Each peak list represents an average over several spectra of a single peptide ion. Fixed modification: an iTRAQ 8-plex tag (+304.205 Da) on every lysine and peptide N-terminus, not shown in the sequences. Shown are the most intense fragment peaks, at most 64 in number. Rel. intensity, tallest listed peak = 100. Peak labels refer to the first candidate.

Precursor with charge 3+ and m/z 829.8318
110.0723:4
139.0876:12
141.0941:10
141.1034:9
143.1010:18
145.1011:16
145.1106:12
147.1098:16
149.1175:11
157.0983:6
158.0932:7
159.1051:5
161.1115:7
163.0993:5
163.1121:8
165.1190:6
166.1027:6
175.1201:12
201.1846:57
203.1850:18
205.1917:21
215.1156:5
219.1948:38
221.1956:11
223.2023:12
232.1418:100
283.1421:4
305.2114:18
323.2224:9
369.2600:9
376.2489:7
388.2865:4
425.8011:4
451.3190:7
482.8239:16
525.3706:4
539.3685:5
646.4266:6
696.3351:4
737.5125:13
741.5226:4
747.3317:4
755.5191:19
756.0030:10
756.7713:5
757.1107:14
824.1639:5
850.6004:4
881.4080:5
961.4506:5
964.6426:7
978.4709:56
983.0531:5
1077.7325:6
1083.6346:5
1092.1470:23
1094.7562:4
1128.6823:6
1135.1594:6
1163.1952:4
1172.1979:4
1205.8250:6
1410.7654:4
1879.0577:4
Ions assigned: 158.0932 (y(1)-NH3+); 175.1201 (y(1)+); 215.1156 (y(2)-NH3+); 232.1418 (y(2)+); 283.1421 (PGQ internal); 305.2114 (cleaved tag); 369.2600 (b(1)++); 425.8011 (b(2)++); 482.8239 (b(3)++); 539.3685 (b(4)++); 696.3351 (y(6)+); 737.5125 (b(1)+); 755.5191 (b(5)++); 824.1639 (precursor-NH3+++); 850.6004 (b(2)+); 881.4080 (y(8)+); 961.4506 (y(9)-NH3+); 964.6426 (b(3)+); 978.4709 (y(9)+); 1077.7325 (b(4)+); 1128.6823 (b(12)++); 1410.7654 (y(10)+)
Top hit: KLNIKPGQTTFDGR
Chance of being right: 0.99
PTMs: only the fixed ones | Monoisotopic mass: 2486.4737 Da | Backbone bonds with an ion: 9 of 13 | Protein's organism: Escherichia coli | Order taken from the database: G7-Q8, T9-D12

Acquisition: The specimen is from Escherichia coli. For these spectra the fragmentation method was HCD.